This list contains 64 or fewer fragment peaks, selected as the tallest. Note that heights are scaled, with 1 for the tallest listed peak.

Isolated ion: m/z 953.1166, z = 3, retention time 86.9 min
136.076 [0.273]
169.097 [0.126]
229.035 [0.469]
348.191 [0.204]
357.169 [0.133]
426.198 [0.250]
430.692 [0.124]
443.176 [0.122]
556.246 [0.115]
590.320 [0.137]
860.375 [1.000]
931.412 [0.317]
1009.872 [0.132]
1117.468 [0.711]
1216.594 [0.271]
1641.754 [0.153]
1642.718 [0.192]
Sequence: ALYLEPTEDLAPAQEVGEAPSQEDER
Assignment confidence: 60%
Other contenders: something unlisted (40%)
What each peak is: 860.375 y7; 430.692 y7²⁺; 931.412 y8; 1117.468 y10; 1641.754 y15; 348.191 b3; 590.320 b5; 1216.594 b11; 169.097 internal AP; 426.198 internal PAQE; 443.176 internal PTED; 136.076 Y immonium

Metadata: Source species: Homo sapiens. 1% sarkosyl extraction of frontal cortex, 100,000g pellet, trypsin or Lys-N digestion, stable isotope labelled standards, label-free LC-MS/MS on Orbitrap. Experimental condition: material: frontal cortex; clinical group: Alzheimer's disease. The digest was prepared with trypsin. MS/MS on Orbitrap Eclipse, fragmentation by HCD.